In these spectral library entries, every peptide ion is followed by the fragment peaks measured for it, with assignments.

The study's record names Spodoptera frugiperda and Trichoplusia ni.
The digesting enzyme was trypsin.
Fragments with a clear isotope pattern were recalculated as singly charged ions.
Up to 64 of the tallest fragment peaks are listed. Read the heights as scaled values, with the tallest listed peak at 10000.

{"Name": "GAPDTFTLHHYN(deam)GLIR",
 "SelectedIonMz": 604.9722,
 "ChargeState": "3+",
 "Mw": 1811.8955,
 "mass_to_charge": [120.080,129.066,129.102,133.042,136.076,146.063,175.119,178.235,185.093,213.088,215.105,248.069,251.151,288.203,289.084,314.135,404.184,415.198,458.308,465.206,469.225,562.802,573.335,657.323,677.340,710.704,728.376,736.398,812.397,834.417,844.422,868.415,873.459,923.465,939.450,1010.517,1123.594,1212.564,1213.552,1224.648,1283.567,1371.714,1472.770,1569.789,1587.792,1666.835,1684.847,1974.035,2244.151],
 "intensity": [162,198,114,103,166,124,522,445,546,1037,104,100,122,189,105,581,110,120,1024,121,147,141,524,179,130,161,182,1428,521,135,169,152,3936,140,196,3618,202,138,143,1493,150,1597,4910,1564,5552,2139,10000,609,559],
 "annotation": ["imm(F)","b2","","","imm(Y)","","y1","","PD-CO internal","PD internal","","","LH internal","y2","","PDT internal","","","y4","","","","y5","","","","y12-NH3(2+)","y6","","y14-NH3(2+)","","","y7","","","y8","y9","","","y10","","y11","y12","y13-H2O","y13","y14-H2O","y14","",""]}
Estimated confidence: 90%
Next best: GAPDTFTLHHYN(deam)GLLR: 10%

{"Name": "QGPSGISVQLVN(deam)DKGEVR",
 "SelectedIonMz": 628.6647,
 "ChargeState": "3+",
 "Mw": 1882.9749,
 "mass_to_charge": [120.334,129.103,136.076,146.453,150.287,153.969,157.098,173.093,175.119,178.233,199.181,201.087,256.529,257.113,261.154,274.187,288.204,353.143,370.198,392.157,417.246,460.253,474.245,523.253,588.344,591.279,623.326,758.414,774.352,801.408,818.403,887.435,888.411,917.466,928.584,1030.558,1032.540,1141.594,1158.616,1344.716,1865.978],
 "intensity": [444,1109,1366,734,631,624,1067,932,2809,3075,980,1702,1048,1157,1519,2716,780,926,3489,3201,1475,1533,856,957,1229,1036,1689,2803,6213,994,7648,3906,968,10000,988,6013,1192,2961,2642,8096,4881],
 "annotation": ["","","","","","","","","y1","","","","","","","y2","","b4-NH3","","","","y4","","b6-NH3","y5","","","","","","y7","","","y8","","y9","","y10-NH3","y10","y12",""]}
Estimated confidence: 95%

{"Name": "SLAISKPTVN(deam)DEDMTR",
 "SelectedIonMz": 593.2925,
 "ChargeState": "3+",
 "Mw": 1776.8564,
 "mass_to_charge": [120.081,129.102,147.392,147.416,149.045,157.134,167.056,171.113,173.129,175.119,185.129,185.165,198.123,199.108,199.181,201.123,216.135,221.084,239.095,258.145,272.160,275.171,281.053,285.010,299.062,316.150,320.125,344.976,355.070,373.083,400.985,402.695,407.209,415.038,418.996,429.240,479.264,487.247,519.741,522.236,577.262,651.277,698.315,724.333,766.305,881.336,883.325,960.461,972.476,973.483,980.395,1081.445,1160.486,1161.504,1162.472,1178.500,1306.603,1393.631,1506.700,1577.748],
 "intensity": [306,1871,251,266,158,658,103,111,5068,131,160,291,233,285,123,1947,1964,560,601,262,769,253,311,1475,944,103,137,115,8003,108,138,118,548,312,321,115,377,523,130,246,155,649,125,106,1052,2255,107,282,310,448,624,596,374,271,115,10000,649,403,276,1973],
 "annotation": ["","","","","","LA-CO internal","","PT-CO internal","a2","y1","LA internal","","SK-H2O internal","PT internal","","b2","SK internal","","","","b3","","","","","TVN(deam) internal","","","","","","","y3","","","","","","","y4","","y5","","","y6","y7","","","","","y8","y9","y10-H2O","","","y10","y11","y12","y13","y14"]}
Estimated confidence: 99%